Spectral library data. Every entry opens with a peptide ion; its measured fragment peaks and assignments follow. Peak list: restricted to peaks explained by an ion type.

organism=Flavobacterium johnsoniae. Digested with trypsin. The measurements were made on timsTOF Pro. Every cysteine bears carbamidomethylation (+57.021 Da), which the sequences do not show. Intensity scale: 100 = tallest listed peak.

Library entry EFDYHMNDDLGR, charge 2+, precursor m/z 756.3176
345.224	4	y3
374.136	1	b3-18
392.148	2	b3
460.255	4	y4
575.273	1	y5
618.262	4	y10(2+)
674.255	1	b5-18
689.326	5	y6
691.794	2	y11(2+)
692.267	8	b5
802.348	2	y7-18
820.368	9	y7
957.423	12	y8
1052.377	1	b8
1120.474	8	y9
1217.505	1	y10-18
1511.624	100	p
Estimated confidence: 99%

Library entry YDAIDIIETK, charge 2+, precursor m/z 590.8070
248.160	3	y2
251.101	17	a2
279.097	43	b2
300.153	5	int(DAI)
332.121	1	b3-18
344.180	2	int(IET)
350.134	40	b3
359.194	10	y3-18
377.202	13	y3
413.241	6	int(AIDI)
415.184	7	int(DAID)
435.223	10	a4
445.209	2	b4-18
463.220	6	b4
471.243	4	int(DIIE)
490.284	28	y4
560.236	2	b5-18
578.247	11	b5
603.369	25	y5
663.338	4	a6
673.323	2	b6-18
691.333	4	b6
700.384	6	y6-18
718.399	100	y6
831.482	54	y7
884.510	2	y8-18
902.521	91	y8
999.531	5	y9-18
1017.548	47	y9
1180.610	18	p
Estimated confidence: 99%

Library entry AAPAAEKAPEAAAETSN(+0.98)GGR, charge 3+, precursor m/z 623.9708
272.130	4	y3-17
311.166	2	b4
369.178	3	int(PAAE)
388.168	2	y8-17(2+)
404.191	8	y4
423.685	2	y9-17(2+)
491.219	16	y5
497.275	5	int(PAAEK)
568.306	8	int(PAAEKA)
574.256	6	y6-18
592.267	33	y6
639.355	4	b7
703.296	9	y7-18
710.392	2	b8
721.311	29	y7
774.333	5	y8-18
792.343	20	y8
863.383	7	y9
1007.518	26	b11
1078.555	2	b12
1342.650	4	y14-17
1559.744	16	y16
1709.804	26	y18-18
1727.834	100	y18
Estimated confidence: 95%

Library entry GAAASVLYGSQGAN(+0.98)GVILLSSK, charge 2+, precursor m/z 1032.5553
321.178	10	y3
434.259	71	y4
439.236	20	b6-18
457.243	19	b6
547.342	72	y5
552.315	38	b7-18
570.328	56	b7
660.435	43	y6
715.385	35	b8-18
733.389	100	b8
816.533	19	y8
877.448	25	b10
931.542	55	y9
987.480	24	b11-18
1005.510	14	b11
1059.608	30	y11
1115.565	9	b13-18
1187.681	12	y12
1274.685	14	y13
1494.750	18	y15
Estimated confidence: 99%